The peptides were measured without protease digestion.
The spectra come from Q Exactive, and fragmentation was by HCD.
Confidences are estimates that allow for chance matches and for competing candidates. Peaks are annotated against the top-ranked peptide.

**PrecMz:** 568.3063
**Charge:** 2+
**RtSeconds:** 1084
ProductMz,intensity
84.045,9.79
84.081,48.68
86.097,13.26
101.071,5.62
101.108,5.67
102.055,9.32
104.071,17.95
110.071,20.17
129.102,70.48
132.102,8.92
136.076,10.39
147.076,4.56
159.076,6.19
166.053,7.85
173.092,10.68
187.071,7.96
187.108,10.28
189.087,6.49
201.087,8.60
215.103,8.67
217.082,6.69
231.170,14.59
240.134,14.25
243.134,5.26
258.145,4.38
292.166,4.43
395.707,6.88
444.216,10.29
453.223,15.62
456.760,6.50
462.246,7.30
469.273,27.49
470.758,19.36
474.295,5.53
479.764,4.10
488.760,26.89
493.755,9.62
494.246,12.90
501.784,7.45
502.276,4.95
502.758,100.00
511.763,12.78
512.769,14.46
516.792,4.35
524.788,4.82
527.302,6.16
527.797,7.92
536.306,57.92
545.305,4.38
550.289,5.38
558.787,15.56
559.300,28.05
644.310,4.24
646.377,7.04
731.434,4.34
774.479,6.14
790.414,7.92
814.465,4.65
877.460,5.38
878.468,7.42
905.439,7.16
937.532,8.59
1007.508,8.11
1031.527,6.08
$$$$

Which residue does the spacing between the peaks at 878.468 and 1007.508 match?
A difference of 129.040 is observed; it matches glutamate (E), residue mass 129.043.

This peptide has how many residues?
Length: 9 residues.

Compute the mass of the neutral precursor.
1134.598 Da, the result of (m/z minus 1.00728) times 2.

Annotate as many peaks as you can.
- 84.045: immonium E-H2O
- 84.081: immonium K-NH3
- 86.097: immonium L/I
- 101.108: a1
- 102.055: immonium E
- 132.102: y1
- 231.170: y2
- 240.134: b2-H2O
- 258.145: b2
- 395.707: b6++
- 444.216: b7-H2O++
- 453.223: b7++
- 474.295: y4
- 493.755: b8-H2O++
- 494.246: b8-NH3++
- 502.758: b8++
- 536.306: precursor-CH4SO++
- 559.300: precursor-H2O++
- 644.310: b5-H2O
- 731.434: y6
- 790.414: b6
- 814.465: y7-CH4SO
- 878.468: y7
- 905.439: b7
- 1007.508: y8

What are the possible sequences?
KEM[Oxidation]KEKDVL
Probability: 99%

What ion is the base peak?
m/z 502.758 is identified as b8++, representing the first 8 residues (KEMKEKDV), charge 2+.

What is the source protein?
Leucine-rich PPR motif-containing protein, mitochondrial (LRPPRC, P42704), residues 772 to 780.